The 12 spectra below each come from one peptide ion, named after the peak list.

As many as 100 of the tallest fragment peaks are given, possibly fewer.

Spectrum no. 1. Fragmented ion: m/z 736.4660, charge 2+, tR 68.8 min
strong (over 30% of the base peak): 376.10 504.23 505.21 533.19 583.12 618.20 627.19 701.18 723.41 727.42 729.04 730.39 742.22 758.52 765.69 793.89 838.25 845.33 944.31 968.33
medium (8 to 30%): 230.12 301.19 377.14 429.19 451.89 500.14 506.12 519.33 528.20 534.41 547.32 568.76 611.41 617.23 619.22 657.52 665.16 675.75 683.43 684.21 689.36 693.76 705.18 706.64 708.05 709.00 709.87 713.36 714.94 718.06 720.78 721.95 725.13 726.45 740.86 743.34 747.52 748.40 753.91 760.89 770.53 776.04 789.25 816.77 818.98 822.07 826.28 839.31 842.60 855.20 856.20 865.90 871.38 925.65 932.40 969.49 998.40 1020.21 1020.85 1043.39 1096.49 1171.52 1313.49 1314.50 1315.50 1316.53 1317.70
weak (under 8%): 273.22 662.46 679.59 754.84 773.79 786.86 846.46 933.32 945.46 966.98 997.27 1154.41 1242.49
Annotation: 376.10: y(1) +K[TMT6plex]; 504.23: y(2) +Q; 617.23: y(3) +L; 730.39: y(4) +L; 845.33: y(5) +D; 944.31: y(6) +V; 1043.39: y(7) +V; 1171.52: y(8) +Q; 301.19: b(1) +[TMT6plex]-A; 429.19: b(2) +Q; 528.20: b(3) +V; 627.19: b(4) +V; 742.22: b(5) +D; 855.20: b(6) +L; 968.33: b(7) +L; 1096.49: b(8) +Q; 1154.41: y(8)-NH3; 273.22: a(1); 500.14: a(3); 727.42: precursor-H2O^2; 377.14: y(1)+i; 743.34: b(5)+i; 846.46: y(5)+i; 856.20: b(6)+i; 945.46: y(6)+i; 969.49: b(7)+i
Candidate: [TMT6plex]-AQVVDLLQK[TMT6plex] 99%

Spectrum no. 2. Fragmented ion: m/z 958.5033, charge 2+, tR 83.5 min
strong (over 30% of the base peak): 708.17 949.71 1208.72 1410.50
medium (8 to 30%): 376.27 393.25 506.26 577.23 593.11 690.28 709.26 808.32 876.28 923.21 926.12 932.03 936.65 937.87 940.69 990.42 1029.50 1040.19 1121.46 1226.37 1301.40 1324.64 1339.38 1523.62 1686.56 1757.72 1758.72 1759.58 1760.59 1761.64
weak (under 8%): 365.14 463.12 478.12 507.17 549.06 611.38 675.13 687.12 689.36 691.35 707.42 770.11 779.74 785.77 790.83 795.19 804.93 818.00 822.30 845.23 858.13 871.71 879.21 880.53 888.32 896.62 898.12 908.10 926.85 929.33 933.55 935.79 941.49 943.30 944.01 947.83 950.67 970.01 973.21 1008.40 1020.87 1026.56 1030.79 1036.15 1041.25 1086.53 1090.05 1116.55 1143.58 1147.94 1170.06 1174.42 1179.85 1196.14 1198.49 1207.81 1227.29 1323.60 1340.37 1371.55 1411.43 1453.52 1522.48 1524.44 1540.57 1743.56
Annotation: 376.27: y(1) +K[TMT6plex]; 463.12: y(2) +S; 577.23: y(3) +N; 876.28: y(5) +WL; 990.42: y(6) +N; 1121.46: y(7) +M; 1208.72: y(8) +S; 1323.60: y(9) +D; 1410.50: y(10) +S; 1523.62: y(11) +I; 393.25: b(1) +[TMT6plex]-Y; 506.26: b(2) +I; 593.11: b(3) +S; 708.17: b(4) +D; 795.19: b(5) +S; 926.12: b(6) +M; 1040.19: b(7) +N; 1226.37: b(8) +W; 1339.38: b(9) +L; 1453.52: b(10) +N; 1540.57: b(11) +S; 1522.48: b(11)-H2O; 365.14: a(1); 478.12: a(2); 690.28: y(4) or b(4)-H2O; 949.71: precursor-H2O^2; 507.17: b(2)+i; 709.26: b(4)+i; 1041.25: b(7)+i; 1227.29: b(8)+i; 1340.37: b(9)+i; 1411.43: y(10)+i; 1524.44: y(11)+i
Candidate: [TMT6plex]-YISDSMNWLNSK[TMT6plex] 99%

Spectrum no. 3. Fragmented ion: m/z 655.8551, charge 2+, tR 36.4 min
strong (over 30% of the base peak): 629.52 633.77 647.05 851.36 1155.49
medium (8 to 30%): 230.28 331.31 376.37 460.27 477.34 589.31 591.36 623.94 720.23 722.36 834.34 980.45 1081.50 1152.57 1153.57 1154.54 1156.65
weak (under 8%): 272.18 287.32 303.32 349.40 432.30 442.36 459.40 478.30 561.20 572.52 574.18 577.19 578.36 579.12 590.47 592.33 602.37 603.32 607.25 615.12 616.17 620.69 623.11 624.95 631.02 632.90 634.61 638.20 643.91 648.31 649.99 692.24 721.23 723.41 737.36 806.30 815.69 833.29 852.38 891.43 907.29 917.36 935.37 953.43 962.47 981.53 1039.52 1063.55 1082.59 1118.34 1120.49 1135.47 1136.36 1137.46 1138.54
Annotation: 376.37: y(1) +K[TMT6plex]; 477.34: y(2) +T; 591.36: y(3) +N; 722.36: y(4) +M; 851.36: y(5) +E; 980.45: y(6) +E; 331.31: b(1) +[TMT6plex]-T; 460.27: b(2) +E; 589.31: b(3) +E; 720.23: b(4) +M; 834.34: b(5) +N; 935.37: b(6) +T; 303.32: a(1); 432.30: a(2); 561.20: a(3); 647.05: precursor-H2O^2; 478.30: y(2)+i; 590.47: b(3)+i; 592.33: y(3)+i; 721.23: b(4)+i; 723.41: y(4)+i; 852.38: y(5)+i; 981.53: y(6)+i
Candidate: [TMT6plex]-TEEMNTK[TMT6plex] 99%

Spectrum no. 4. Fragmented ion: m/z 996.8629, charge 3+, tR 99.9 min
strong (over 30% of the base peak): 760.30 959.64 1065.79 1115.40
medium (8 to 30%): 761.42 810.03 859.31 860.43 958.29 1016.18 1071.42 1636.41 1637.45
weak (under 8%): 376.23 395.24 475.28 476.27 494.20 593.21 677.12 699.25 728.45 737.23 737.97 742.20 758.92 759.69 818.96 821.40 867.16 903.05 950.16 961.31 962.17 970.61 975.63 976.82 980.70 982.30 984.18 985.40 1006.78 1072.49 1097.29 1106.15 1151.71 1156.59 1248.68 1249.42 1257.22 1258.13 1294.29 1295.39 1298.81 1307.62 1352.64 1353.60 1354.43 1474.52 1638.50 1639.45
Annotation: 376.23: y(1) +K[TMT6plex]; 475.28: y(2) +V; 760.30: y(5) +PTS; 859.31: y(6) +V; 958.29: y(7) +V; 1071.42: y(8) +I; 1352.64: y(11) +PAI; 677.12: y(11)^2; 737.23: b(10)^2; 1636.41: b(11) +Y; 818.96: b(11)^2; 903.05: b(13)^2 +PA; 959.64: b(14)^2 +I; 1016.18: b(15)^2 +I; 1065.79: b(16)^2 +V; 1115.40: b(17)^2 +V; 1248.68: b(20)-H2O^2; 476.27: y(2)+i; 761.42: y(5)+i; 860.43: y(6)+i; 1072.49: y(8)+i; 1353.60: y(11)+i; 1637.45: b(11)+i
Candidate: [TMT6plex]-INSNYEFC[Carbamidomethyl]DTYPAIIVVPTSVK[TMT6plex] 99%

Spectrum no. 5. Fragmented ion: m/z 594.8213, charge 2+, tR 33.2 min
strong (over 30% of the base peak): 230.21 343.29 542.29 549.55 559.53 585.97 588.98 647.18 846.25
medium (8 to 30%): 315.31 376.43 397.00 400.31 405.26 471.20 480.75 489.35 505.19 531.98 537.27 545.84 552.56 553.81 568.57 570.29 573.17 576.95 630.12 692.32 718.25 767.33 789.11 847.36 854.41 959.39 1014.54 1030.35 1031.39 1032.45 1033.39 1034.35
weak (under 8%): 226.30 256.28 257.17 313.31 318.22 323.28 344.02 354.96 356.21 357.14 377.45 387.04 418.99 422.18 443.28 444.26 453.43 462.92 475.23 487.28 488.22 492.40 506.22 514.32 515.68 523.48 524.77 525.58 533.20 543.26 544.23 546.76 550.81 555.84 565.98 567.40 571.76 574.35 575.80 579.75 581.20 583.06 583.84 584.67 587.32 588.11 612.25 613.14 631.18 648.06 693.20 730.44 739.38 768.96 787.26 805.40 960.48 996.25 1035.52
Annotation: 422.18: y(3) +SC[Carbamidomethyl]R; 647.18: y(5) +PQ; 718.25: y(6) +A; 846.25: y(8) +GA; 343.29: b(1) +[TMT6plex]-L; 400.31: b(2) +G; 471.20: b(3) +A; 542.29: b(4) +A; 767.33: b(6) +PQ; 854.41: b(7) +S; 1014.54: b(8) +C[Carbamidomethyl]; 630.12: y(5)-NH3; 443.28: a(3); 739.38: a(6); 585.97: precursor-H2O^2; 543.26: b(4)+i; 631.18: y(5)-NH3+i; 648.06: y(5)+i; 847.36: y(8)+i
Candidate: [TMT6plex]-LGAAPQSC[Carbamidomethyl]R 99%

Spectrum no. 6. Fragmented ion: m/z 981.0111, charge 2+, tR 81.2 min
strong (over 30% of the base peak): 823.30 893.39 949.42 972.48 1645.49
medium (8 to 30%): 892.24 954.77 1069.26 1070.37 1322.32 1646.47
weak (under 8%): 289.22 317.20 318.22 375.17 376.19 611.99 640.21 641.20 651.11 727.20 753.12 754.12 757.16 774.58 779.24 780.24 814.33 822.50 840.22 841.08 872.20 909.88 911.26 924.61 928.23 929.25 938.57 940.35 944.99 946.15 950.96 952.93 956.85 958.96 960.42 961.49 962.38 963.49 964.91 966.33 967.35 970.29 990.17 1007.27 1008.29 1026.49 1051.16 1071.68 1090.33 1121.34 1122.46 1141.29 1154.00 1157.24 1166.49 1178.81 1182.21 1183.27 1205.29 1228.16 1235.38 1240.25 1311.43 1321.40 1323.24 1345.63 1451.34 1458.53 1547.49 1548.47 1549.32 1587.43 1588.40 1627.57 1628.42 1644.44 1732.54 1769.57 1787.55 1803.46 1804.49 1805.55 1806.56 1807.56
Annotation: 375.17: y(3) +SLR; 651.11: y(5) +FE; 779.24: y(7) +GA; 892.24: y(8) +L; 1121.34: y(10) +ND; 1321.40: y(12) +SL; 823.30: y(15)^2 +PPE; 317.20: b(1) +[TMT6plex]-S; 640.21: b(4) +PPE; 1069.26: b(8); 641.20: b(4)+i
Candidate: [TMT6plex]-SPPESLNDLGAFESLR 99%

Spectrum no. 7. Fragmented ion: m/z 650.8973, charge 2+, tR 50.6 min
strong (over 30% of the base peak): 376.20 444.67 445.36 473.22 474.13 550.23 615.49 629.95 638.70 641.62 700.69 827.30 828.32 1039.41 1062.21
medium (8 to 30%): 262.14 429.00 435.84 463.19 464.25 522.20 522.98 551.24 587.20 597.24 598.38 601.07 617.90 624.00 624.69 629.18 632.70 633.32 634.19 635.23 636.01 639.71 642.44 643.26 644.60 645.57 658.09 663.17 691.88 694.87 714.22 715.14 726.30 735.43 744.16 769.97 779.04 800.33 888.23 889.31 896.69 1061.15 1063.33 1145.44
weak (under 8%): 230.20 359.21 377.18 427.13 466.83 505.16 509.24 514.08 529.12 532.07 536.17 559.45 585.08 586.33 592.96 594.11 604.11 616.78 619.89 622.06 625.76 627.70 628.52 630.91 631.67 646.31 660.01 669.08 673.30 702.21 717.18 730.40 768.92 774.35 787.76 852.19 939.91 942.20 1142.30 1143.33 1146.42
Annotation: 376.20: y(1) +K[TMT6plex]; 473.22: y(2) +P; 586.33: y(3) +I; 643.26: y(4) +G; 714.22: y(5) +A; 827.30: y(6) +L; 587.20: b(3) +[TMT6plex]-EDL; 658.09: b(4) +A; 715.14: b(5) +G; 828.32: b(6) +I; 800.33: a(6); 641.62: precursor-H2O^2; 377.18: y(1)+i
Candidate: [TMT6plex]-EDLAGIPK[TMT6plex] 99%

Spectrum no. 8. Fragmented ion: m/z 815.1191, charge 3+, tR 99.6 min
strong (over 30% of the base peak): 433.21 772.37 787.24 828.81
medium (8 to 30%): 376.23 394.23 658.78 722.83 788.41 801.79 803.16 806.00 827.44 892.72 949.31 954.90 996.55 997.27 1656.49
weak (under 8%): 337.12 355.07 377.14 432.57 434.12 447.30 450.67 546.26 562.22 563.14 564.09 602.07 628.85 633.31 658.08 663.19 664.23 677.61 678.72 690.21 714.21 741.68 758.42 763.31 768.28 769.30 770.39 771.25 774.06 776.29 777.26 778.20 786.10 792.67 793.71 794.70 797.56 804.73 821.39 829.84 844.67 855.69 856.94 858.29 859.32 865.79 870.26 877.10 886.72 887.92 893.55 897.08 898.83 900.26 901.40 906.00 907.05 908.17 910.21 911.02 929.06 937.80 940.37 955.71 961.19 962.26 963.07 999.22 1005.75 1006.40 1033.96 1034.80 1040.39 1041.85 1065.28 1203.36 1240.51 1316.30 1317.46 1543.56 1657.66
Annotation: 376.23: y(1) +K[TMT6plex]; 433.21: y(2) +G; 546.26: y(3) +I; 633.31: y(4) +S; 690.21: y(5) +G; 787.24: y(6) +P; 394.23: y(6)^2; 1240.51: y(10); 1203.36: b(8); 658.78: b(9)^2 +L; 722.83: b(10)^2 +Q; 1543.56: b(11) +V; 772.37: b(11)^2; 1656.49: b(12) +L; 828.81: b(12)^2; 949.31: b(15)^2 +PGS; 769.30: y(6)-H2O; 771.25: b(4)-H2O; 377.14: y(1)+i; 434.12: y(2)+i; 788.41: y(6)+i; 1657.66: b(12)+i
Candidate: [TMT6plex]-ELWMDNNALQVLPGSIGK[TMT6plex] 99%

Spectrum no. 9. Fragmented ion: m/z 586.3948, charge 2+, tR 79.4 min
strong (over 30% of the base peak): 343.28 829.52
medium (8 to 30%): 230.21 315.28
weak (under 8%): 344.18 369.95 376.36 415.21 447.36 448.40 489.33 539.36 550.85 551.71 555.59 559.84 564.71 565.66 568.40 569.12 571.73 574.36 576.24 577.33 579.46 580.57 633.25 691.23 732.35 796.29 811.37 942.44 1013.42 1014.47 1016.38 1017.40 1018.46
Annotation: 376.36: y(1) +K[TMT6plex]; 576.24: y(3) +SL; 633.25: y(4) +G; 829.52: y(6) +PV; 415.21: y(6)^2; 343.28: b(1) +[TMT6plex]-I; 539.36: b(3) +PV; 315.28: a(1); 577.33: precursor-H2O^2
Candidate: [TMT6plex]-IPVGSLK[TMT6plex] 99%

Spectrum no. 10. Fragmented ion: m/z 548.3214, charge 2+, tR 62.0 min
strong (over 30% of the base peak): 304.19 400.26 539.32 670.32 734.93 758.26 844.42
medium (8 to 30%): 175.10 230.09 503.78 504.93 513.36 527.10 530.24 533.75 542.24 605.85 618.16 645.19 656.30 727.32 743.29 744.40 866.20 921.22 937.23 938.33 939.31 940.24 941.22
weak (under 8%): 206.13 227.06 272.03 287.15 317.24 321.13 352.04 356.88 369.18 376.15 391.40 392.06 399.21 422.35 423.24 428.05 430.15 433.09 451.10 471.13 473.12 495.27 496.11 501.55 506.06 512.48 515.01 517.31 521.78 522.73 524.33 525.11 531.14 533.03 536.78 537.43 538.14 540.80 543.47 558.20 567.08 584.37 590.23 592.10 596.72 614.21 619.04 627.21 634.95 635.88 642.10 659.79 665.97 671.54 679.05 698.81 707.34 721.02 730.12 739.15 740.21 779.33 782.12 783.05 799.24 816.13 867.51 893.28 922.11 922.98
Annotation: 175.10: y(1) +R; 451.10: y(3) +LY; 538.14: y(4) +S; 779.33: y(6) +LQ; 430.15: b(2) +[TMT6plex]-SL; 558.20: b(3) +Q; 645.19: b(4) +S; 758.26: b(5) +L; 921.22: b(6) +Y; 627.21: b(4)-H2O; 740.21: b(5)-H2O; 530.24: a(3); 539.32: precursor-H2O^2; 922.11: b(6)+i
Candidate: [TMT6plex]-SLQSLYR 90%

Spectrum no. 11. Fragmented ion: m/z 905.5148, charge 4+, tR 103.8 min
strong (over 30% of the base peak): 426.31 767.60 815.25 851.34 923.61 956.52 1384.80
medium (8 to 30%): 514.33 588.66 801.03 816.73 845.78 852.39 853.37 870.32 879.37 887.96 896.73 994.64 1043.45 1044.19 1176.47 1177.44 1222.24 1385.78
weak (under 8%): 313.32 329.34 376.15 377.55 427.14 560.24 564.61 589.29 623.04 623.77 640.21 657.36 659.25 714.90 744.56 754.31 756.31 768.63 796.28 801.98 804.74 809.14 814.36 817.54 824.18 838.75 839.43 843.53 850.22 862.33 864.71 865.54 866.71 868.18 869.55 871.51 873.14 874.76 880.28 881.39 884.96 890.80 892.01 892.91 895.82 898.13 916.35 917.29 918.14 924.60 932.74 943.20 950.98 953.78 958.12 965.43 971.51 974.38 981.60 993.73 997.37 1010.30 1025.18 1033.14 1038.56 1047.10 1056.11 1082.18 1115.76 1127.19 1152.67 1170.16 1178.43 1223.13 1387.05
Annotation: 376.15: y(1) +K[TMT6plex]; 657.36: y(4) +PPS; 851.34: y(6) +PP; 426.31: y(6)^2; 1176.47: y(9) +PDL; 767.60: y(10)^2 +K[TMT6plex]; 845.78: y(12)^2 +GV; 1010.30: y(15)^2 +ESL; 801.03: b(14)^2; 1043.45: b(19)^2; 1222.24: b(20)^2 +K[TMT6plex]; 1384.80: b(23)^2 +PDL; 956.52: b(17)-H2O^2; 852.39: y(6)+i; 1177.44: y(9)+i
Candidate: [TMT6plex]-MQAAATLTEVANGIESLGVK[TMT6plex]PDLPPPPSK[TMT6plex] 99%

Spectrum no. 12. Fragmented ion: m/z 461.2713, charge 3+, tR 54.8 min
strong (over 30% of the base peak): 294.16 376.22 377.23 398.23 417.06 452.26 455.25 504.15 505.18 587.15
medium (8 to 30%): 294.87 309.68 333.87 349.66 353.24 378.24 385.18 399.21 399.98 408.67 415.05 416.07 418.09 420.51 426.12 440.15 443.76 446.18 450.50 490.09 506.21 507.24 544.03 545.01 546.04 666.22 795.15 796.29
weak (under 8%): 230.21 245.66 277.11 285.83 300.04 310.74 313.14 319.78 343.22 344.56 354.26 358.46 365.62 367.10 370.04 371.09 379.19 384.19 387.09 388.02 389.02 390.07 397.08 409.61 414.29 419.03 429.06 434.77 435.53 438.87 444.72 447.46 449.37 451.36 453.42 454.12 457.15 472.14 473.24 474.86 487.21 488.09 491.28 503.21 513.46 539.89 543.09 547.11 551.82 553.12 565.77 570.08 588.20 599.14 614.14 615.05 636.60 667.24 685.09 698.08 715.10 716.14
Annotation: 376.22: y(1) +K[TMT6plex]; 490.09: y(2) +N; 587.15: y(3) +P; 294.16: y(3)^2; 415.05: y(5)^2 +LE; 367.10: b(1) +[TMT6plex]-H; 553.12: b(2) +W; 666.22: b(3) +L; 333.87: b(3)^2; 795.15: b(4) +E; 398.23: b(4)^2; 504.15: b(6)^2 +PN; 455.25: precursor-H2O^3; 491.28: y(2)+i; 588.20: y(3)+i; 667.24: b(3)+i; 796.29: b(4)+i
Candidate: [TMT6plex]-HWLEPNK[TMT6plex] 95%

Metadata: This sample is of Mus musculus origin. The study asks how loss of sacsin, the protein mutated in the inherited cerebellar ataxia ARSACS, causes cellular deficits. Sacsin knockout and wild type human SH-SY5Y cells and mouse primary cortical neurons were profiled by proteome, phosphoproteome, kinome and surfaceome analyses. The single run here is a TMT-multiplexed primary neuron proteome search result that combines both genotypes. Peptides were generated by digestion with trypsin. For these spectra the fragmentation method was CID. Fragment tolerance: 0.5 m/z.